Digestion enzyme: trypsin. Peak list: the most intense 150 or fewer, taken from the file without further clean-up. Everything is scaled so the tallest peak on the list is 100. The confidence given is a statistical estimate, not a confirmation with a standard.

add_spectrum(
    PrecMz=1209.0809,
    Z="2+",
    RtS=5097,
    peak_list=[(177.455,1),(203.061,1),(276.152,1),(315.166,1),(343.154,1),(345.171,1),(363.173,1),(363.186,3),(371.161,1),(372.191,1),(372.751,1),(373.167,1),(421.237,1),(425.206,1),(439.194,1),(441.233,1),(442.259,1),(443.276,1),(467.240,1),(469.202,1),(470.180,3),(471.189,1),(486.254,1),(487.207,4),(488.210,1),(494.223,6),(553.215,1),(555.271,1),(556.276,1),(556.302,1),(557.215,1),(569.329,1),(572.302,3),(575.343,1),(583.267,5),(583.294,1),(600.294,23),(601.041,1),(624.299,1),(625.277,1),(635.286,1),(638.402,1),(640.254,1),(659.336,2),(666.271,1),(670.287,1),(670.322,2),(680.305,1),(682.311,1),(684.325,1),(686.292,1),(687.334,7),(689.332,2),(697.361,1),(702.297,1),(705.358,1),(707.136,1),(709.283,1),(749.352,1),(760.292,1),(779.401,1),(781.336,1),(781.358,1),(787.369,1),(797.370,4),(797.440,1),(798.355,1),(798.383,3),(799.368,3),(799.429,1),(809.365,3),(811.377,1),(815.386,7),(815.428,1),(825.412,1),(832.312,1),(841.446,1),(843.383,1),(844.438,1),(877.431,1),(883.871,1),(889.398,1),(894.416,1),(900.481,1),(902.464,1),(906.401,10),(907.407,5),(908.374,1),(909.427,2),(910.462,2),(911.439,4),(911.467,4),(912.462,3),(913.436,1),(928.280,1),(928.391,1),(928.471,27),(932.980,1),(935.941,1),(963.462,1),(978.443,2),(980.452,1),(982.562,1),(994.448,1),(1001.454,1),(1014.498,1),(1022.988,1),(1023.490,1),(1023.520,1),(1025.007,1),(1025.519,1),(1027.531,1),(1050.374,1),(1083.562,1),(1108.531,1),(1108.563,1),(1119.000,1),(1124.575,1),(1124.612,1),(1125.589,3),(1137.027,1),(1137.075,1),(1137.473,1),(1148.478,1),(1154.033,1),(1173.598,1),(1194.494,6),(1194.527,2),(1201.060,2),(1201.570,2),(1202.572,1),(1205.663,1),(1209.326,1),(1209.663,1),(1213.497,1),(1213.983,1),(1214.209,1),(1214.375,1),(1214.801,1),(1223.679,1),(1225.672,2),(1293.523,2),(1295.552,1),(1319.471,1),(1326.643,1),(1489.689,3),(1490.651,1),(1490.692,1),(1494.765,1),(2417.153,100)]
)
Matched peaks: y2 at 276.152 | y3 at 363.186 | y4 at 494.223 | y5 at 680.305 | y6 at 809.365 | y7 at 906.401 | y9 at 1137.473 | y10 at 1194.494 | y13 at 1489.689 | y16 2+ at 909.427 | y18 2+ at 1022.988 | b4 at 373.167 | b5 at 487.207 | b6 at 600.294 | b7 at 687.334 | b8 at 815.386 | b9 at 928.471 | b11 at 1124.575 | b12 at 1223.679 | y3-H2O at 345.171 | y18-NH3 2+ at 1014.498 | b5-H2O at 469.202 | b5-NH3 at 470.180 | b6-NH3 at 583.267 | b8-H2O at 797.370 | b8-NH3 at 798.355 | b9-H2O at 910.462 | b9-NH3 at 911.439 | b12-H2O at 1205.663 | a6 at 572.302 | a7 at 659.336 | a9 at 900.481 | prec at 2417.153 | int. NIS at 315.166 | int. PEWMSE at 760.292 | b5 13C at 488.210 | y7 13C at 907.407 | y18 2+ 13C at 1023.490 | y13 13C at 1490.692
Proposed sequence: DSGLNISQLPVVGC(+57.02)APEWMSEK (high)
Modifications: carbamidomethylation on C14
Share of listed intensity explained: 70%
Cleavages seen: 15 of 21
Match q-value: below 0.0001